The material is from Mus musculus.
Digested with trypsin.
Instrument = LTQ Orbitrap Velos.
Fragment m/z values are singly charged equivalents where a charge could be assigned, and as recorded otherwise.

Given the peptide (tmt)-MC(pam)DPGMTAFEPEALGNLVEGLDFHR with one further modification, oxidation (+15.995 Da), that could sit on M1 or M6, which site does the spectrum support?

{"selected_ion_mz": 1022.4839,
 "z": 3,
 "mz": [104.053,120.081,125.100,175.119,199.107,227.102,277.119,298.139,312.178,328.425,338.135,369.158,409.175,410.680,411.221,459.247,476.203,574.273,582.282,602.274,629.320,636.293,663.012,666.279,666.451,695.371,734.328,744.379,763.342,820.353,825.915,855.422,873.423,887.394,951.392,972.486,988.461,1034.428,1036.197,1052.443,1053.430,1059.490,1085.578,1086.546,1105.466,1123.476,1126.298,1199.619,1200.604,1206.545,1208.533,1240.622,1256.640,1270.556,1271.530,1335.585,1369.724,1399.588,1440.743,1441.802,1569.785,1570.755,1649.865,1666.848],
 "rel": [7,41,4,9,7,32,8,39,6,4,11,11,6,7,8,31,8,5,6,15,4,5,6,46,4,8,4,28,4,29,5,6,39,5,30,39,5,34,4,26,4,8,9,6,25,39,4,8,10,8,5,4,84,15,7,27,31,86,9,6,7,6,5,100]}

b3 at 666.279 and b5 at 820.353 will fit M1 but will not fit M6. The position is M1, as in (tmt)-M(ox)C(pam)DPGMTAFEPEALGNLVEGLDFHR.

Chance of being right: 99%
Matched peaks: y1 (175.119), y2 (312.178), y3 (459.247), y4 (574.273), y6 (744.379), y7 (873.423), y8 (972.486), y9 (1085.578), y10 (1199.619), y11 (1256.640), y12 (1369.724), y15 (1666.848), b3 (666.279), b5 (820.353), b6 (951.392), b7 (1052.443), b8 (1123.476), b9 (1270.556), b10 (1399.588), b6-CH4SO (887.394), b7-H2O (1034.428), b8-H2O (1105.466), b9-CH4SO (1206.545), b10-CH4SO (1335.585), internal EP-CO (199.107), internal EP (227.102), internal FE (277.119), internal PEA (298.139), internal PEAL (411.221), imm M (104.053), imm F (120.081)